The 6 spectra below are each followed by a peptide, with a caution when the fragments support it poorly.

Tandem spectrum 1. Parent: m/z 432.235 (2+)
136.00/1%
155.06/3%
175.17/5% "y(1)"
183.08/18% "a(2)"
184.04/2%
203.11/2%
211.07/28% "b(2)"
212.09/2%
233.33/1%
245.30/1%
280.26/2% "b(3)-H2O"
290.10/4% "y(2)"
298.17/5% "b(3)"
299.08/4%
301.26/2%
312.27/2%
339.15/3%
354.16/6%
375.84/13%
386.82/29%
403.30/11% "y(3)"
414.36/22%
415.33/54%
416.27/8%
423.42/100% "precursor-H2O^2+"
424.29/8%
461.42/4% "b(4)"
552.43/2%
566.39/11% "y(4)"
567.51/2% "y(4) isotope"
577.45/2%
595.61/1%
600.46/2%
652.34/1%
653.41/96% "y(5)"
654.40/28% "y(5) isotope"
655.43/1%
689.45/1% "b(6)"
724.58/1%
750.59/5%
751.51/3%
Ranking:
1) (+26)-LASYLDR, leaning, 75%
Neutral mass: 862.455 Da

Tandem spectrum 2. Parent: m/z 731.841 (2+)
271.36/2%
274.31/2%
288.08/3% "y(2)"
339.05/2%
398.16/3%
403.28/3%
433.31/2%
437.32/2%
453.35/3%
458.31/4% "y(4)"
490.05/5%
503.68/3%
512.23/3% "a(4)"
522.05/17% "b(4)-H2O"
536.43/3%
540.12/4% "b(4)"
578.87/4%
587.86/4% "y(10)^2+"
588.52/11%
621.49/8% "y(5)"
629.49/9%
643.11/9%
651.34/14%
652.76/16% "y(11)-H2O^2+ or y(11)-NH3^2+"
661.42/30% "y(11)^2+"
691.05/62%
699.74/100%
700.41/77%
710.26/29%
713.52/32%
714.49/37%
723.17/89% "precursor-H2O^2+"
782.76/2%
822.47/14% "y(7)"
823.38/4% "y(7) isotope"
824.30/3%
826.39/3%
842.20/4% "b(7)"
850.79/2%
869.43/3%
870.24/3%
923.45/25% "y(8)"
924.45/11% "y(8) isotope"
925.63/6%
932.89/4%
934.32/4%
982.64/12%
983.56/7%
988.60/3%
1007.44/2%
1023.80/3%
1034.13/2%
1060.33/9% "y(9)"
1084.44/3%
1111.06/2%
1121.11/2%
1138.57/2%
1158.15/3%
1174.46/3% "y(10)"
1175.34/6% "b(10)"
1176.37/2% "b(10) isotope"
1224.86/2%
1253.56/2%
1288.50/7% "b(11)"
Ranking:
1) (+26)-DM(ox)NHTNSYGIIR, fairly confident, 85%
Neutral mass: 1461.667 Da; Residues the ladder does not order: N6-S7, G9-I10

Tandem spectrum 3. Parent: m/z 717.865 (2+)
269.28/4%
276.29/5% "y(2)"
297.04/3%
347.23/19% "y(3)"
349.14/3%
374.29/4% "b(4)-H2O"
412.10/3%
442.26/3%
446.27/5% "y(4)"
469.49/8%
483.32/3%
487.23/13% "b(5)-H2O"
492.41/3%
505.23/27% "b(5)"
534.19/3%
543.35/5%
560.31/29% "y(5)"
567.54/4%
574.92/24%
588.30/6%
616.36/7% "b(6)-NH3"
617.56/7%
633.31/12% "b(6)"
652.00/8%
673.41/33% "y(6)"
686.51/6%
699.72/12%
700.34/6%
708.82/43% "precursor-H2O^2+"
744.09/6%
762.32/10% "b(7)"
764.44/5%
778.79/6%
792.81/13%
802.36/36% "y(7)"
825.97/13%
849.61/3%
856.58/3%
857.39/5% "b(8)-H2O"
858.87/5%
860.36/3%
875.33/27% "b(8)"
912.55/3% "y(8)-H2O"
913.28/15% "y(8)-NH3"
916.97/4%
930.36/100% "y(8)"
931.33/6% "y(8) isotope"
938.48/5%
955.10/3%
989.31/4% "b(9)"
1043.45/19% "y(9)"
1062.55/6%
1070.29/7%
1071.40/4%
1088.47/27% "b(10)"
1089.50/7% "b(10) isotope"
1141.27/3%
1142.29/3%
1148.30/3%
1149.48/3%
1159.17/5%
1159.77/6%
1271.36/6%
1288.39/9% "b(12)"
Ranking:
1) GGSW(kyn)IQEINVAEK, fairly confident, 90%
Neutral mass: 1433.715 Da; Residues the ladder does not order: G1-W4

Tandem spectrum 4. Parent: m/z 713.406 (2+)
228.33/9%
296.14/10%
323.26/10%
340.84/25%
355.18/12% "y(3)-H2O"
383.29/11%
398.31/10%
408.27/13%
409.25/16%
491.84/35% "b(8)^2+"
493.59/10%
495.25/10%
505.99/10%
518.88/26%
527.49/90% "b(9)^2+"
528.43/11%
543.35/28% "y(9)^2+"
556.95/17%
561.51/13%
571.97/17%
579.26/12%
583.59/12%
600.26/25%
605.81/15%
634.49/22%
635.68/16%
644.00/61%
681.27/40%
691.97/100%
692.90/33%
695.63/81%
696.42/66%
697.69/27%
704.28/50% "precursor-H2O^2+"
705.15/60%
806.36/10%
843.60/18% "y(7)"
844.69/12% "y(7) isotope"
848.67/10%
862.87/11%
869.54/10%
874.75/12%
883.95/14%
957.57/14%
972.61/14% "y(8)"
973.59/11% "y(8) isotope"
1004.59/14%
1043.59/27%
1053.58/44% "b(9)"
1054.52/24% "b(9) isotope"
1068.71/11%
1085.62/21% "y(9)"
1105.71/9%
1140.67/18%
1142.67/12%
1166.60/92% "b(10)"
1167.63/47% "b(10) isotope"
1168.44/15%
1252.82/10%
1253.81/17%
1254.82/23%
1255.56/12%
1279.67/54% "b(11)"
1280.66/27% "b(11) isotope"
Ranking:
1) (+26)-NSLLERENALLK, leaning, 75%
Neutral mass: 1424.797 Da

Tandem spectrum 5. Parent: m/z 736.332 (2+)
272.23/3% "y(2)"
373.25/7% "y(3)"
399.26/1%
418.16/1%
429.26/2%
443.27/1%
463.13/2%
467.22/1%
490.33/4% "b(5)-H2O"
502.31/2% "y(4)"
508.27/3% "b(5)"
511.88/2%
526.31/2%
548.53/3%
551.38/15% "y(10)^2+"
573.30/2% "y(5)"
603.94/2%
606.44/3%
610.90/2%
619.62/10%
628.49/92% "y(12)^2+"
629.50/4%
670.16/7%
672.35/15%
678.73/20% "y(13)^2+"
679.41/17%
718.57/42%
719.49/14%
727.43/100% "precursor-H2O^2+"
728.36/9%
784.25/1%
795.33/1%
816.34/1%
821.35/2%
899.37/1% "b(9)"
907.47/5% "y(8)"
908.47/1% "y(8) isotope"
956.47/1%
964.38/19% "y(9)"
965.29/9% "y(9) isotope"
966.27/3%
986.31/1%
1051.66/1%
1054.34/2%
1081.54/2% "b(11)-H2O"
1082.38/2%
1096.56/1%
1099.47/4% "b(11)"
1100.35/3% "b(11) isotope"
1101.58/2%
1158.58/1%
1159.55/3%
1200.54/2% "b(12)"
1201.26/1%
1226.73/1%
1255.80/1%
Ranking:
1) DTPGHGSGW(kyn)AETPR, leaning, 75%
Neutral mass: 1470.649 Da

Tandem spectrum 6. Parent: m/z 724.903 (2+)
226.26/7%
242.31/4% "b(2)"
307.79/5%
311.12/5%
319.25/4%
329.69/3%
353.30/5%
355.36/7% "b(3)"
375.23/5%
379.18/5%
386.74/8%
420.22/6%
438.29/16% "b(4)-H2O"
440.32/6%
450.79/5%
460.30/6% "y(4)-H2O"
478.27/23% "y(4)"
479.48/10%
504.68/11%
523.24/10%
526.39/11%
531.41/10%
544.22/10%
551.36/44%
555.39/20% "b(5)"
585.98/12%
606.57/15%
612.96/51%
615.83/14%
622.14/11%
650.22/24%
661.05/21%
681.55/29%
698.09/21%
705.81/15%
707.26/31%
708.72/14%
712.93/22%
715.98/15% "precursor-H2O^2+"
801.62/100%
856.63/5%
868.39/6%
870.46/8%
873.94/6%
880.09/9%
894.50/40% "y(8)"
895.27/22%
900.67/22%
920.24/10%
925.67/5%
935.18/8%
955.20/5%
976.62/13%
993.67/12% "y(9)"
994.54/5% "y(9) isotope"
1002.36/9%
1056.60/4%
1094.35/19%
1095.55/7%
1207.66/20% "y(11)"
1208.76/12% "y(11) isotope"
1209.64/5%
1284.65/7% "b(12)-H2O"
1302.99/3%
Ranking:
1) (+26)-SKITVTSEVPFSK, fairly confident, 85%
Neutral mass: 1447.791 Da; Residues the ladder does not order: S1-K2, T6-V9, P10-K13

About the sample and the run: Sample source (organism): Homo sapiens. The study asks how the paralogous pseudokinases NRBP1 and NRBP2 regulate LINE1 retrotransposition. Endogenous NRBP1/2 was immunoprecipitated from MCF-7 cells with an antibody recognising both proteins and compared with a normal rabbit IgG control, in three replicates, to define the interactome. Protein digestion was performed with trypsin. Fragments were measured at unit resolution, so match them within 0.5 m/z.